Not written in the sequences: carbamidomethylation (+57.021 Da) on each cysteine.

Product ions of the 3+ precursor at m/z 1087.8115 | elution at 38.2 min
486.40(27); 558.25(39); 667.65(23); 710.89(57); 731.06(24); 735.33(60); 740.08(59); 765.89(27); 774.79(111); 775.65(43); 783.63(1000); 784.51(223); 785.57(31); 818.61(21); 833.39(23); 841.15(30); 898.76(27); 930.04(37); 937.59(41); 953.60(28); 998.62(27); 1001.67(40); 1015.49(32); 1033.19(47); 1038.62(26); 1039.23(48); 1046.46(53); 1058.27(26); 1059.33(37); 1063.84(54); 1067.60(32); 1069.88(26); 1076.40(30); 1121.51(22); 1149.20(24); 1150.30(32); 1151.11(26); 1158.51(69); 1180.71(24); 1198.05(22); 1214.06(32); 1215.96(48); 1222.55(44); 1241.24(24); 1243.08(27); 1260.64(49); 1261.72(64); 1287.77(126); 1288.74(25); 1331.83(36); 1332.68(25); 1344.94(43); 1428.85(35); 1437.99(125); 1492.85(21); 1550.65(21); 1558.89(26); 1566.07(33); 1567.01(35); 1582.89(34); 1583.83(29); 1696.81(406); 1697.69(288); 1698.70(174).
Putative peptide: EYEAT[-18.0106]LEECCAKDDPHACYSTVFDKLK [15%] / EYE[-18.0106]ATLEECCAKDDPHACYSTVFDKLK [10%] / E[-18.0106]YEATLEECCAKDDPHACYSTVFDKLK [5%]
Too few site-determining ions to place the modification firmly.
Fragment annotation under the best match: y8 937.59 | y10 +CY 1260.64 | y11 +A 1331.83 | y13(2+) +PH 783.63 | y14(2+) +D 841.15 | y15(2+) +D 898.76 | y20(2+) 1222.55 | y26(2+) 1567.01 | b14 1696.81 | b24(2+) 1437.99 | b5-H2O 558.25 | y13-H2O(2+) or y13-NH3(2+) 774.79 | y11 isotope 1332.68 | b14 isotope 1697.69

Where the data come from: The biological source of the sample is Staphylococcus aureus. Protein digestion was performed with trypsin. The instrument in this experiment was LTQ Orbitrap Elite; ions were fragmented by CID. Expect fragment mass errors of up to 0.5 m/z.